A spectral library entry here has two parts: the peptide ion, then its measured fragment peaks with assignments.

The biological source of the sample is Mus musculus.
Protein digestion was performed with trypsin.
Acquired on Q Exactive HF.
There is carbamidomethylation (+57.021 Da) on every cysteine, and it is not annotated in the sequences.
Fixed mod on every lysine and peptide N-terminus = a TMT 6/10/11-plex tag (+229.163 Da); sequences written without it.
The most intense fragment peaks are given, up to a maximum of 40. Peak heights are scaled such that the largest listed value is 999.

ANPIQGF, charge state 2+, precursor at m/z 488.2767
120.081	290	imm F
136.076	117	?
140.082	22	?
141.066	15	?
158.093	12	int QG-CO
166.086	179	y(1)
168.077	46	?
169.061	17	?
175.119	19	?
177.102	59	?
183.149	51	?
186.087	21	int QG
219.113	13	?
223.108	63	y(2)
230.170	156	tag ion
234.144	19	?
273.212	52	a(1)
290.686	19	?
299.200	22	?
301.207	160	b(1)
333.156	55	y(3)-H2O
359.213	46	?
370.229	36	?
376.276	55	?
387.255	104	a(2)
414.247	28	?
415.250	999	b(2)
468.313	14	?
477.323	47	?
478.287	18	?
484.308	15	a(3)
506.281	43	?
512.303	155	b(3)
565.319	26	?
575.303	28	?
593.314	64	?
597.392	85	a(4)
608.365	18	b(4)-NH3
625.387	57	b(4)
664.387	13	?
Confidence in the match: confident

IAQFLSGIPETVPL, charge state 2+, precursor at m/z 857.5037
120.081	365	imm F
136.076	154	?
143.118	50	?
157.133	41	?
167.082	44	?
169.134	42	?
175.120	41	?
188.160	64	?
199.108	268	int PE-CO
213.087	44	int ET-H2O
216.381	42	?
227.103	303	int PE
229.155	880	y(2)
230.170	999	tag ion
231.097	53	int ET
284.124	75	?
310.140	706	int PET-H2O
315.259	84	a(1)
328.150	143	int PET
343.254	248	b(1)
386.260	49	?
414.292	278	b(2)
431.318	54	?
542.350	737	b(3)
661.424	152	a(4)
689.418	839	b(4)
708.958	101	?
708.988	59	?
802.504	348	b(5)
889.536	293	b(6)
918.563	48	a(7)
928.545	302	b(7)-H2O
946.556	852	b(7)
1031.645	256	a(8)
1059.639	180	b(8)
Confidence in the match: confident

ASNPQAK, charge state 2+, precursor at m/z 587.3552
133.044	35	?
173.150	97	?
175.157	23	?
176.160	27	?
186.153	71	?
188.160	38	?
212.555	266	?
212.562	43	?
226.119	110	int PQ
230.171	999	tag ion
251.085	24	?
273.213	208	a(1)
296.107	160	?
297.156	34	int PQA
301.208	242	b(1)
360.245	39	a(2)
376.276	343	y(1)
388.240	261	b(2)
447.313	259	y(2)
474.288	174	a(3)
502.283	399	b(3)
518.307	35	?
562.340	86	?
575.374	39	y(3)
578.842	33	precursor-NH3++
599.336	30	b(4)
616.361	38	?
672.425	450	y(4)
699.403	32	a(5)
722.371	28	?
727.396	127	b(5)
770.438	25	a(6)
786.465	29	y(5)
798.432	28	b(6)
816.445	25	?
873.501	43	y(6)
944.539	33	?
1015.574	43	?
1016.573	141	?
1018.584	119	?
Confidence in the match: confident